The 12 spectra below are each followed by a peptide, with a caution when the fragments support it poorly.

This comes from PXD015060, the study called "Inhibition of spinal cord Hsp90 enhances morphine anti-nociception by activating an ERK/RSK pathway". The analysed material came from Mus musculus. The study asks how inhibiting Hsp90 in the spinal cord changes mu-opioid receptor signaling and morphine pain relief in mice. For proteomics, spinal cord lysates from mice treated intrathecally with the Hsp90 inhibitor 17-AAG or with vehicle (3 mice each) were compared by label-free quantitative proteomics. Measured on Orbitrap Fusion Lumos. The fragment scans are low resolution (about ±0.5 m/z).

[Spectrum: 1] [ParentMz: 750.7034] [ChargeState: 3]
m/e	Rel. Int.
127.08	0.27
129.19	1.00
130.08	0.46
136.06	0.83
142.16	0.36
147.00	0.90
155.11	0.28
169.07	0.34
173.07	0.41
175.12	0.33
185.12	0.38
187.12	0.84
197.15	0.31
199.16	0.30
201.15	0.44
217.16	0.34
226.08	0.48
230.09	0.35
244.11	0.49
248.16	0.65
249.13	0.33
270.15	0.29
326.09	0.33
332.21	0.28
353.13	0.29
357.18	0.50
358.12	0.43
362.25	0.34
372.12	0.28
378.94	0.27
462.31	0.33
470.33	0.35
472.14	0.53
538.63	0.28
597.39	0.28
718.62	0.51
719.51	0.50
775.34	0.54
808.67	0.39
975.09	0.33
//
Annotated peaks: nothing assigned
Candidate: unidentified

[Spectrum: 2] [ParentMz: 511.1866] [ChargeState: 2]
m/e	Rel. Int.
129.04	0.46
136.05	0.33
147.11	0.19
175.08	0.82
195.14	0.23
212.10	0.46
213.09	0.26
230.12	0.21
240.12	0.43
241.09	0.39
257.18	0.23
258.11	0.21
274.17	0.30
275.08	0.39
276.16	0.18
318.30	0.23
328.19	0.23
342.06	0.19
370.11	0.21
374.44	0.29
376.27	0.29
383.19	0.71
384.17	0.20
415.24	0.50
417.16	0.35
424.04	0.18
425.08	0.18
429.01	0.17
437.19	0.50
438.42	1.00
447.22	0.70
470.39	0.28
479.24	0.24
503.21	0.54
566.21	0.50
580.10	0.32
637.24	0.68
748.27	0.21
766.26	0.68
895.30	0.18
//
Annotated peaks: nothing assigned
Candidate: no reliable match

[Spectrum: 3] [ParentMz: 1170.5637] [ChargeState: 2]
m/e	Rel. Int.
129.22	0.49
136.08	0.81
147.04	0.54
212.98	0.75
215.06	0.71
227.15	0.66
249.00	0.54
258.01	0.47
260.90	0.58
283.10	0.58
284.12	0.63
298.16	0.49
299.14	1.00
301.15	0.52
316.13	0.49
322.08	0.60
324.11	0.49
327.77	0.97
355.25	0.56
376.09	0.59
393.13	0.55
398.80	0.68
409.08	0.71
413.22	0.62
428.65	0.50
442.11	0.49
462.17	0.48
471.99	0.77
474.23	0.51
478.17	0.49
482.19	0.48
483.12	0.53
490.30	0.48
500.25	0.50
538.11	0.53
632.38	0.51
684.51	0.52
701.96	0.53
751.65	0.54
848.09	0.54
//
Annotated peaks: nothing assigned
Candidate: none found

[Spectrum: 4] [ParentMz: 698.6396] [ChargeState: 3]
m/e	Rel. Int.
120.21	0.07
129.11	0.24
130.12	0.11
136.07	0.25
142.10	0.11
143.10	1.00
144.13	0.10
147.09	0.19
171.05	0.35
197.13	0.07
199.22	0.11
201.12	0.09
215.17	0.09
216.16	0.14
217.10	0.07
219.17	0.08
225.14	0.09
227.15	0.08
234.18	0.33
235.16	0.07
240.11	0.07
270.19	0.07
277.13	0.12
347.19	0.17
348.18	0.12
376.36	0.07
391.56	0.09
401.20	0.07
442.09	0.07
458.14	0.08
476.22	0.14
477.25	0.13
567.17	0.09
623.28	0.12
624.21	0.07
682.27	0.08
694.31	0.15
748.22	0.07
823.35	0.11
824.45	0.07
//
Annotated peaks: nothing assigned
Candidate: no peptide assigned

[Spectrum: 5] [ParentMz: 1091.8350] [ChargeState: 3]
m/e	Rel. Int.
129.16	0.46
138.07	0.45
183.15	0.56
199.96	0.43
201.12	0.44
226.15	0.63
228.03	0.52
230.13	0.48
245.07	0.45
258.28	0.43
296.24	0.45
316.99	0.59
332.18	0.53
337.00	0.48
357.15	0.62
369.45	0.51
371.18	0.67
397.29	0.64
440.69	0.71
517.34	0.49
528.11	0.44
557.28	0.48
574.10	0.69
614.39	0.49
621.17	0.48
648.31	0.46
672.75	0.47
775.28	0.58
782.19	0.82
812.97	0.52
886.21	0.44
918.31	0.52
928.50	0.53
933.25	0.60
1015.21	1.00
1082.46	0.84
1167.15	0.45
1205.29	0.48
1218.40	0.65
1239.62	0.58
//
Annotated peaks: nothing assigned
Candidate: not identified

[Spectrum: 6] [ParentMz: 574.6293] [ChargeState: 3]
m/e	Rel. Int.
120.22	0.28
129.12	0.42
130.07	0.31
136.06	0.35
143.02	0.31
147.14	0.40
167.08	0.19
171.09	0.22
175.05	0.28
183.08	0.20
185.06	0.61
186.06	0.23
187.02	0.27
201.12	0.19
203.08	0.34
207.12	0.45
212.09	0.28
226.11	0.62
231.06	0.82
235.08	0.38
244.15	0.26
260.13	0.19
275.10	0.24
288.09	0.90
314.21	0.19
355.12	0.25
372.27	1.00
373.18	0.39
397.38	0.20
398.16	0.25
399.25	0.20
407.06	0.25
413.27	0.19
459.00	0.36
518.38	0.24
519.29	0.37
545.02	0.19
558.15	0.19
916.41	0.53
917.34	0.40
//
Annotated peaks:
- 147.14: y1+ +K
- 260.13: y2+ +L
- 407.06: y7++
- 519.29: y9++ +SH
- 372.27: b3+ +EEL
- 459.00: b4+ +S
- 129.12: y1-H2O+
- 398.16: y7-H2O++
- 231.06: a2+
- 187.02: y3++ or b3++
- 314.21: y5++ or y9-H3PO4+++
- 355.12: y3-H2O+ or b3-NH3+
Candidate: EELSLLSHVSS[Phospho]SLLK
Confidence: tentative, 45%
Other possibilities: EELSLLSHVS[Phospho]SSLLK (doubtful, 25%); EELSLLSHVSSS[Phospho]LLK (doubtful, 15%); EELSLLS[Phospho]HVSSSLLK (doubtful, 10%)
The fragments leave the site open.

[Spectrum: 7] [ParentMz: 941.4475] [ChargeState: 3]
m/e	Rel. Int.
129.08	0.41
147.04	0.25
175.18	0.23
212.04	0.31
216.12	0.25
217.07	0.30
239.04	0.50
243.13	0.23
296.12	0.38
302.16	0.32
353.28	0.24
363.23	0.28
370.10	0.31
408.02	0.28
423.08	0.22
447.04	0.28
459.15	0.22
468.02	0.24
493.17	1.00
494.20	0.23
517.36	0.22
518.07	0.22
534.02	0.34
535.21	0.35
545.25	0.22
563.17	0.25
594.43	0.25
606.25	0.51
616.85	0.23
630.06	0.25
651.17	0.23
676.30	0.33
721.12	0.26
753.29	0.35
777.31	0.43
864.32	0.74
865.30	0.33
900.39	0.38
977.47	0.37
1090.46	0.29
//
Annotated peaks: nothing assigned
Candidate: unassigned

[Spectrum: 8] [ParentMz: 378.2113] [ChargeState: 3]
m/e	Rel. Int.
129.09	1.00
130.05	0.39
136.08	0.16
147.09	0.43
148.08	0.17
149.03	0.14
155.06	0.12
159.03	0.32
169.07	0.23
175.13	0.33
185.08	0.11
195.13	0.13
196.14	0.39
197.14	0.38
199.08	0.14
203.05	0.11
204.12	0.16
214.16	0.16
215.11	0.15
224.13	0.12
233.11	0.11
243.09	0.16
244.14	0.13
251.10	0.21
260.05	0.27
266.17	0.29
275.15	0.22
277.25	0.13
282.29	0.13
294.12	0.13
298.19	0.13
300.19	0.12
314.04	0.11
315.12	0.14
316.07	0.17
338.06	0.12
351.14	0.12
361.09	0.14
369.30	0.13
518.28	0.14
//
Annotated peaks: nothing assigned
Candidate: no peptide assigned

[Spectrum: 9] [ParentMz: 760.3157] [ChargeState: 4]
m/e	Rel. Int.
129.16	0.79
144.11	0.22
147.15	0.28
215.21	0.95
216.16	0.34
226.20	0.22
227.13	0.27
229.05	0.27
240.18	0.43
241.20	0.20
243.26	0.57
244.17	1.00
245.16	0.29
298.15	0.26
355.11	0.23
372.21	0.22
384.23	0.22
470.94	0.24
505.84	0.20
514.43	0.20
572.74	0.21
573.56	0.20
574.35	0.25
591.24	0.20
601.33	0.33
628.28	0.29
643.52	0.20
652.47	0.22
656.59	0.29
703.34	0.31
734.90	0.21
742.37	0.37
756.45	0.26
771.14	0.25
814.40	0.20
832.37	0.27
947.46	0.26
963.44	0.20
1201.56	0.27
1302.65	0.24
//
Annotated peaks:
- 147.15: y1+ +K
- 244.17: y2+ +P
- 574.35: y5+ +DSK
- 703.34: y6+ +E
- 832.37: y7+ +E
- 947.46: y8+ +D
- 243.26: b2+ +LE
- 628.28: b5+ +EKQ
- 756.45: b6+ +K
- 129.16: y1-H2O+
- 226.20: y2-H2O+
- 227.13: y2-NH3+
- 814.40: y7-H2O+
- 572.74: y10-H3PO4++
- 1201.56: y11-H3PO4+
- 1302.65: y12-H3PO4+
- 470.94: b8-H3PO4++
- 771.14: b14-H3PO4++
- 215.21: a2+
- 372.21: b3+ or y3+
- 601.33: y16+++ or y11-H3PO4++
Candidate: LEEKQKS[Phospho]DAEEDGVTGS[Phospho]QDEEDSKPK
Confidence: fairly confident, 90%
Other possibilities: -
Mods: phosphorylation on S7 and phosphorylation on S17
Elemental formula: C116H190N32O59P2
Bonds covered: 9 of 25
Source protein: Calnexin (Canx, P35564)
Residues the ladder does not order: L1-E2, E3-Q5, S7-Q18, D22-K24

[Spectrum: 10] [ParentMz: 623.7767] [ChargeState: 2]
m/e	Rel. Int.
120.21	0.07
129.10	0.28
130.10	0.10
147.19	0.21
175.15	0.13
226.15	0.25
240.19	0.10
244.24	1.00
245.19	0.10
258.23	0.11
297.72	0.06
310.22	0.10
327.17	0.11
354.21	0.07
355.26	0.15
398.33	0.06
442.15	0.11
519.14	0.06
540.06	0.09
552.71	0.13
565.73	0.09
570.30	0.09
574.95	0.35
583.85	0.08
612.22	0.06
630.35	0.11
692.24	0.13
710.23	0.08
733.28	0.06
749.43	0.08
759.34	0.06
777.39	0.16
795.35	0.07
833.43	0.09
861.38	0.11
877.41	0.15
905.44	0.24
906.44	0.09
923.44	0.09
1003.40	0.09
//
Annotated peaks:
- 147.19: y1+ +K
- 244.24: y2+ +P
- 519.14: y4+ +FQ
- 540.06: b4+
- 1003.40: b8+
- 226.15: y2-H2O+
- 355.26: y3-NH3+
- 240.19: b2-H3PO4+
- 327.17: b3-H3PO4+
- 442.15: b4-H3PO4+
- 630.35: b6-H3PO4+
- 710.23: b6-H2O+
- 777.39: b7-H3PO4+
- 905.44: b8-H3PO4+
- 310.22: a2+
- 129.10: a1+ or y1-H2O+
- 574.95: p-H3PO4++
- 120.21: imm. F
- 906.44: b8-H3PO4+ isotope
Candidate: RT[Phospho]SDSTFQPK
Confidence: leaning, 75%
Other possibilities: RTS[Phospho]DSTFQPK (doubtful, 20%)
The fragments leave the site open.
Source protein: Protein prune homolog 2 (Prune2, Q52KR3)

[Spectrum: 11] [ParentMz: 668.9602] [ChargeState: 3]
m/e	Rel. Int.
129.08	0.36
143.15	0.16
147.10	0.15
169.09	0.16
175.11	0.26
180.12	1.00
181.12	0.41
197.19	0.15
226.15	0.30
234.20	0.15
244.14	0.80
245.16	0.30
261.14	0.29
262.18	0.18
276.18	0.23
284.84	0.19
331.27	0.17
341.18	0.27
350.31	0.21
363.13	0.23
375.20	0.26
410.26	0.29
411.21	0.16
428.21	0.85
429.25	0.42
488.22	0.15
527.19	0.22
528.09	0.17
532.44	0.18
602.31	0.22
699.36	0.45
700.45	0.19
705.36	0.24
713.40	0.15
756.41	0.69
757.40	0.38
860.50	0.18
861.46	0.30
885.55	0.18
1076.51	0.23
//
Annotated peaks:
- 175.11: y1+ +R
- 276.18: y2+ +T
- 375.20: y3+ +V
- 488.22: y4+ +L
- 699.36: y6+ +PN
- 350.31: y6++
- 756.41: y7+ +G
- 885.55: y8+ +E
- 143.15: b2+ +AA
- 705.36: b7+
- 602.31: y5+ or b6+
- 700.45: y6+ isotope
- 757.40: y7+ isotope
Candidate: AADKDTCFS[Phospho]TEGPNLVTR
Confidence: tentative, 55%
Other possibilities: AADKDTCFST[Phospho]EGPNLVTR (doubtful, 35%); AADKDT[Phospho]CFSTEGPNLVTR (doubtful, 5%)
The fragments leave the site open.
Source protein: Albumin (Alb, P07724)

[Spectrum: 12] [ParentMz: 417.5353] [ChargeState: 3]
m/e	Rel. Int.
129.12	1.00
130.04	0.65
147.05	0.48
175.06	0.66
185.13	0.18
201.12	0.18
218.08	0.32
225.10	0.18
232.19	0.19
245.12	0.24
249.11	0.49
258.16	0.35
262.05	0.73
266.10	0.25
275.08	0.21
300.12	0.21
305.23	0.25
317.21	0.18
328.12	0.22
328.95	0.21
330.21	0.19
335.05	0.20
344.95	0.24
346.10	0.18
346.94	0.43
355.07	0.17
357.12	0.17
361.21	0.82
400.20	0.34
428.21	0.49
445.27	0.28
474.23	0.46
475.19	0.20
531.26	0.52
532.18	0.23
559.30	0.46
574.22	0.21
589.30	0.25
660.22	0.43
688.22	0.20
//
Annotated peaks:
- 175.06: y1+ +R
- 262.05: y2+ +S
- 361.21: y3+ +V
- 474.23: y4+ +L
- 589.30: y5+ +D
- 266.10: b2+ +KH
- 245.12: y2-NH3+
- 249.11: b2-NH3+
- 335.05: b3-H3PO4+
- 232.19: b4-H3PO4++
Candidate: KHS[Phospho]QTDLVSR
Confidence: fairly confident, 85%
Other possibilities: KHSQT[Phospho]DLVSR (doubtful, 15%)
The fragments leave the site open.
Mods: phosphorylation on S3
Elemental formula: C48H84N17O20P
Bonds covered: 6 of 9
Source protein: Tumor protein p53-inducible protein 11 (Trp53i11, Q4QQM4)
Residues the ladder does not order: K1-H2, S3-T5